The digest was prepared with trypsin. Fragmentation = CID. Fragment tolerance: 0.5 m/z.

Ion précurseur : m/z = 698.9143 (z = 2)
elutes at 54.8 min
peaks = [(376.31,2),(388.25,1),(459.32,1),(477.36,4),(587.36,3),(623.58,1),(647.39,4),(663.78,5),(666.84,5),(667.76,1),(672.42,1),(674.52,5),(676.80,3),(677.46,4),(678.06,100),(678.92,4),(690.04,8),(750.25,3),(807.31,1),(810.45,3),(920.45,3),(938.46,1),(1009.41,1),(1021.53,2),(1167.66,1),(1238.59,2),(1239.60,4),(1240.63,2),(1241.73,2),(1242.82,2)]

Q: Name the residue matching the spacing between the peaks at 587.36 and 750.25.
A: The observed gap, 162.89, agrees with the residue mass of tyrosine (Y), 163.06.

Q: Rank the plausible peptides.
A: (+229.16)-GTAQYGITK(+229.16)
ID confidence: very strong
Competing matches: -

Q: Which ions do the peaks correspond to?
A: 376.31 is y(1) | 388.25 is b(2) | 477.36 is y(2) | 587.36 is b(4) | 647.39 is y(4) | 690.04 is parent-H2O++ | 750.25 is b(5) | 807.31 is b(6) | 810.45 is y(5) | 1021.53 is b(8)

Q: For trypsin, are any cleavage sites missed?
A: Missed sites: 0.